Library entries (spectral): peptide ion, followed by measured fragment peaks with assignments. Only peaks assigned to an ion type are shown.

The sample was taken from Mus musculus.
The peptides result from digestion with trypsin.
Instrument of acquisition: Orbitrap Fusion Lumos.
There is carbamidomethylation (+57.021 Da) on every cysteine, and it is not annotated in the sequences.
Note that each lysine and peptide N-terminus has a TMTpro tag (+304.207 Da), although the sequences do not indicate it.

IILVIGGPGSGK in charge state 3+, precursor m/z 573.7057
155.081	14	internal-GP
212.103	8	internal-GGP
305.214	29	intact tag
366.222	14	y5-H2O 2+
390.303	17	a1
418.298	62	b1
451.320	86	y1
508.341	52	y2
531.382	53	b2
595.373	32	y3
644.466	100	b3
652.392	41	y4
743.534	79	b4
749.447	52	y5
856.619	10	b5
863.488	18	y7
913.639	10	b6
970.661	11	b7
How sure: 99%

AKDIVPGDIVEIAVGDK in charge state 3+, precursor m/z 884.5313
229.118	4	internal-DI
243.133	4	internal-EI
270.108	19	internal-PGD
305.214	21	intact tag
376.251	6	b1
383.192	14	internal-PGDI
451.320	46	y1
482.261	6	internal-PGDIV
548.338	3	y2-H2O
566.346	5	y2
611.303	10	internal-PGDIVE
623.368	46	y3
636.399	18	b7-H2O 2+
722.436	24	y4
793.472	21	y5
906.559	10	y6
923.579	76	b3
930.058	4	b12 2+
1035.598	5	y7
1107.735	5	a5
1135.731	100	b5
1404.833	92	b8
1516.851	4	y12
1517.917	30	b9
How sure: 99%

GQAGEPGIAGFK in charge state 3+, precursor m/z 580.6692
120.081	11	imm. F
268.165	16	internal-PGI
305.214	10	intact tag
339.203	6	internal-PGIA
362.236	6	b1
451.320	52	y1
462.299	4	a2
490.294	24	b2
533.337	4	a3
561.331	23	b3
598.388	17	y2
618.352	35	b4
655.409	47	y3
719.401	26	a5
726.446	41	y4
747.395	100	b5
883.458	5	b7-H2O
896.551	4	y6
901.469	38	b7
How sure: 99%